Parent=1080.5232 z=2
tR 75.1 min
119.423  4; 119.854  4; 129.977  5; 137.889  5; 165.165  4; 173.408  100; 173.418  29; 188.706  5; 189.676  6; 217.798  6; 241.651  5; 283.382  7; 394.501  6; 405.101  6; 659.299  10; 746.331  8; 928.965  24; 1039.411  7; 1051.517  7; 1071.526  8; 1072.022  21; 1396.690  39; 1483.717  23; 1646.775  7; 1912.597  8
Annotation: 1051.517: y10; 1396.690: y13; 1483.717: y14; 1646.775: y15; 928.965: y17++; 659.299: b6-H2O; 746.331: b7-H2O; 1071.526: prec-H2O++
Rank 1: ESSPLYSPTFSDSTSAVKEK, 0.90
PTMs: none
Molecular formula: C94H146N22O36
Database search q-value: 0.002
Measured neutral mass: 2159.032 Da

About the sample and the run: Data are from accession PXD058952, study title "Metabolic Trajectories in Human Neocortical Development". Source species: Homo sapiens. The digest was prepared with trypsin. Instrument = Orbitrap Fusion; fragmentation = HCD.